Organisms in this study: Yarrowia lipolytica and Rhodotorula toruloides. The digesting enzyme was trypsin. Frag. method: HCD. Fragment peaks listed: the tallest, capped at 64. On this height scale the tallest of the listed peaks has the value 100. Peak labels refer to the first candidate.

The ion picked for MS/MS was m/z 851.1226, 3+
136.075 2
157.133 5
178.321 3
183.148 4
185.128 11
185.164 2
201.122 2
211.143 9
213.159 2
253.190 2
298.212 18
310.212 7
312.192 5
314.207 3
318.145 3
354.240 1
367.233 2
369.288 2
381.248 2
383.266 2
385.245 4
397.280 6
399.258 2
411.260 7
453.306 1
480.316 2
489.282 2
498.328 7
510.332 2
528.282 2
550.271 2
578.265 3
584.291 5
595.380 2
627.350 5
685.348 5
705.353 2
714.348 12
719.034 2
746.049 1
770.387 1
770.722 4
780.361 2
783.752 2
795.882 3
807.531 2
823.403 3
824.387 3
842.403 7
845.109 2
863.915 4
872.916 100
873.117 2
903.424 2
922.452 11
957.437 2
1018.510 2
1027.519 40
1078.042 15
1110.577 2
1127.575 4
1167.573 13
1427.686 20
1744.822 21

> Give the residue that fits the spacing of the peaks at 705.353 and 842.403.
Measured gap 137.050 versus residue mass 137.059: a match to histidine (H).

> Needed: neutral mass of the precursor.
2550.346 Da, which is the difference m/z − 1.00728 multiplied by 3.

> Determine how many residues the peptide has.
24 residues long.

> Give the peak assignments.
136.075	imm. Y
157.133	a2
183.148	internal-PL-CO
185.128	b2
185.164	internal-IV-CO
201.122	internal-VT
211.143	internal-PL
213.159	internal-IV
298.212	b3
310.212	internal-PLV
312.192	internal-TPL
314.207	internal-IVT
318.145	internal-PGY
367.233	internal-LVPG
369.288	a4
397.280	b4
411.260	internal-IVTP
480.316	b5-H2O
489.282	y5
498.328	b5
584.291	y11(2+)
595.380	b6
627.350	internal-PLVPGY
705.353	y7
714.348	y13(2+)
795.882	y14(2+)
807.531	b8
824.387	y15(2+)
842.403	y8
845.109	precursor-H2O(3+)
863.915	y16-H2O(2+)
872.916	y16(2+)
922.452	y17(2+)
957.437	y9
1018.510	y19-H2O(2+)
1027.519	y19(2+)
1078.042	y20(2+)
1127.575	y21(2+)
1167.573	y11
1427.686	y13
1744.822	y16

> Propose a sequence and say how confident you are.
AIIVTPLVPGYPYPLDHSEAGSVR
Chance of being right: 99%

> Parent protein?
Phospholipase D1 (AAT19DRAFT_14023, A0A2T0AAG6, Rhodotorula toruloides), residues 1287 to 1310; it is shared, with other genes numbering 3.

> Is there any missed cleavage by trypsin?
None were missed.

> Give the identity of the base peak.
The m/z 872.916 peak is y16(2+), meaning the last 16 residues (PGYPYPLDHSEAGSVR), charge 2+.